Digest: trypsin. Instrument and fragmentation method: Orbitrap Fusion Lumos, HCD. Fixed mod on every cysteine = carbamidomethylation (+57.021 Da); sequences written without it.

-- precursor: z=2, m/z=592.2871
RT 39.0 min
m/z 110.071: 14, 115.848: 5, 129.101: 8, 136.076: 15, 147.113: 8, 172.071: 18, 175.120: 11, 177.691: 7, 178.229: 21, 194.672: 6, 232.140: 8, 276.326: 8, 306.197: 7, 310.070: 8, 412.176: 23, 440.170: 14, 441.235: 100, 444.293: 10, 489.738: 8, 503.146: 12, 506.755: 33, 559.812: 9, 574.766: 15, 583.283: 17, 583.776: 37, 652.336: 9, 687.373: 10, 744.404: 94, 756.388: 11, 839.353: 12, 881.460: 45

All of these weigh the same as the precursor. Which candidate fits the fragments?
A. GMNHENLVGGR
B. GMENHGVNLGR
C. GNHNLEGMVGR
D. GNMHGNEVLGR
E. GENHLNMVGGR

D, namely GNMHGNEVLGR.

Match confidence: 99%
Labelled peaks:
- imm(H), 110.071
- b2, 172.071
- y1, 175.120
- y2, 232.140
- a4, 412.176
- b4, 440.170
- y8++, 441.235
- y4, 444.293
- y9++, 506.755
- p-H2O++, 583.283
- p-NH3++, 583.776
- y6, 687.373
- y7, 744.404
- b8, 839.353
- y8, 881.460